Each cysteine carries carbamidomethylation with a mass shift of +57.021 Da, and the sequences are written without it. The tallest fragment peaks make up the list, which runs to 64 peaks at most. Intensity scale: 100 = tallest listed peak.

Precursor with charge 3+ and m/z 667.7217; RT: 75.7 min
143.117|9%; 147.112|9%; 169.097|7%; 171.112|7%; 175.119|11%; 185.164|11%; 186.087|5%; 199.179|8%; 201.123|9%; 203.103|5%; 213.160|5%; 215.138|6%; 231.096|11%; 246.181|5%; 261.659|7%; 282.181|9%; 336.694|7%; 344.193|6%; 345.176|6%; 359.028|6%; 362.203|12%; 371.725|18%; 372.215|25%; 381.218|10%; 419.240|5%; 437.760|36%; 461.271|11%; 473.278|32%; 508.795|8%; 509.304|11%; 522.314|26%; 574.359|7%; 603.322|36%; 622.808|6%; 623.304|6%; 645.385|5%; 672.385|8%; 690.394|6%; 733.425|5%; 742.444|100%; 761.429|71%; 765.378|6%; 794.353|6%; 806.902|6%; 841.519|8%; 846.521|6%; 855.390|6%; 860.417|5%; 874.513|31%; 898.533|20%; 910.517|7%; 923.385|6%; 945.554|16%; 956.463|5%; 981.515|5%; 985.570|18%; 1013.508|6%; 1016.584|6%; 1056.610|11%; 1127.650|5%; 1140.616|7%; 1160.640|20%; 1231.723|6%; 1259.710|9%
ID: RYAIVSAIAASGVPALVQSK
Probability: 0.99
PTMs: none
Theoretical neutral mass: 2000.1419 Da
Matched intensity: 70%
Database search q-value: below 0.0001
Measured neutral mass: 2000.143 Da
Residues the ladder does not order: R1-S6, Q18-S19
Ion assignments:
ion	m/z
y1	147.11
int PA	169.10
int IV-28	185.16
int IV	213.16
int PAL	282.18
b6-18^2+	336.69
y3-18	344.19
y3-17	345.18
y3	362.20
y7^2+	371.73
b7-18^2+	372.22
b7^2+	381.22
b8^2+	437.76
y4	461.27
b9^2+	473.28
b10^2+	508.80
int PALVQ	509.30
y5	574.36
y6	645.39
b6-18	672.39
b6	690.39
y7	742.44
b7	761.43
y8	841.52
a8	846.52
b8	874.51
y9	898.53
b9	945.55
y10	985.57
b10	1016.58
y11	1056.61
y12	1127.65
b12	1160.64
b13	1259.71

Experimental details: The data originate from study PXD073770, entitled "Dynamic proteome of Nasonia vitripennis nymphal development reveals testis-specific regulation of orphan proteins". The analysed material came from Nasonia vitripennis. Protein digestion was performed with trypsin. Data were collected on Q Exactive HF.